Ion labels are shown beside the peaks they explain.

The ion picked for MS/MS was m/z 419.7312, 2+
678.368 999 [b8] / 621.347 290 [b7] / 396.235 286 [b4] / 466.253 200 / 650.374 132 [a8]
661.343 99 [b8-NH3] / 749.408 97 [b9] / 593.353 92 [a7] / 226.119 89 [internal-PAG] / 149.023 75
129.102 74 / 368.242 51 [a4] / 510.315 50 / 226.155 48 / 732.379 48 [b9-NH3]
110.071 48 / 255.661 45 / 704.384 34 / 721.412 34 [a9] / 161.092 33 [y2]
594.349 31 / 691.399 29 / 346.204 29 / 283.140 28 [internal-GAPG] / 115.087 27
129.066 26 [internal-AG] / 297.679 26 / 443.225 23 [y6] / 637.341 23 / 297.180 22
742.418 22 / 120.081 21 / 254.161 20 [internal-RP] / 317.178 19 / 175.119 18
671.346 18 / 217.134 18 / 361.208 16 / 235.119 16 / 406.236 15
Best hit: ARPAGAPGAA
How sure: 70%
Competing matches: PRPAAGAGAA (10%)
More than one sequence is compatible with the scan.

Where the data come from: Source organism: Homo sapiens. Sample details: material: primary tumor tissue (colon); clinical group: colorectal adenocarcinoma; extract: HLA class I peptides (W6/32 immunoprecipitation). Digestion enzyme: none used. Instrument = Orbitrap Ascend.